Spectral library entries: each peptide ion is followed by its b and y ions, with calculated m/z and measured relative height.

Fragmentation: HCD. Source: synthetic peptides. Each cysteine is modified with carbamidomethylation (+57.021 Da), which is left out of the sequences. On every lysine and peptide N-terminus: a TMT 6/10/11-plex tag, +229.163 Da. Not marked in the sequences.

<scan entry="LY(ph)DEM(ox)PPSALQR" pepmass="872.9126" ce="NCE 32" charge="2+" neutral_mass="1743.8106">
<mass>768.436 701.311 830.353 175.119 977.389 343.254 1044.514 487.299 303.178 416.262 586.284 671.383 915.472 1402.571 1570.706 574.331 1442.648 1074.442 1159.541</mass>
<y>100 83 50 49 39 37 19 15 13 12 12 12 12 5 5 4 3 2 2</y>
<ion>"y7" "b3" "b4" "y1" "b5" "b1" "y9" "y4" "y2" "y3" "b2" "y6" "y8" "y11" "b11" "y5" "b10" "b6" "y10"</ion>
</scan>

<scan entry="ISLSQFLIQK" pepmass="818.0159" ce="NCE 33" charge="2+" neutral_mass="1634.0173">
<mass>343.254 504.334 376.276 1292.778 430.286 617.418 877.571 543.370 730.502 758.461 1018.613 630.402 1092.661 905.529 1131.698 1005.629 1259.756 1205.745 646.892</mass>
<y>100 89 66 56 54 51 49 44 44 44 43 39 39 37 32 25 18 11 3</y>
<ion>"b1" "y2" "y1" "y9" "b2" "y3" "y5" "b3" "y4" "b5" "b7" "b4" "y7" "b6" "b8" "y6" "b9" "y8" "y9 2+"</ion>
</scan>

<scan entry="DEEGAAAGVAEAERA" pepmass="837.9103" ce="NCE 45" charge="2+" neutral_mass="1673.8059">
<mass>345.197 446.236 731.341 802.378 930.437 246.156 660.304 474.240 375.199 575.278 603.282 873.415 1029.505 1072.538 944.480 1330.623 646.315 1201.581 1100.542 1429.664 745.384 1015.517</mass>
<y>100 81 67 64 54 48 48 43 34 29 29 29 8 8 7 7 6 4 3 3 2 2</y>
<ion>"b1" "y4" "b5" "b6" "b8" "y2" "b4" "b2" "y3" "y5" "b3" "b7" "b9" "y12" "y10" "y14" "y6" "y13" "b10" "b13" "y7" "y11"</ion>
</scan>

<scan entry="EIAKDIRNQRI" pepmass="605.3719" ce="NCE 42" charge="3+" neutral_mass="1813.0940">
<mass>343.706 400.248 508.313 359.213 1015.619 530.305 472.297 799.490 686.406 543.334 671.909 450.800 728.451 416.262 564.855 288.203 642.906 900.592 132.102 699.927</mass>
<y>100 77 55 24 22 17 12 11 9 8 8 6 6 5 5 4 4 3 2 2</y>
<ion>"y5 2+" "y6 2+" "b5 2+" "b1" "b5" "y4" "b2" "y6" "y5" "b3" "y9 2+" "b4 2+" "y10 2+" "y3" "b6 2+" "y2" "b7 2+" "b4" "y1" "b8 2+"</ion>
</scan>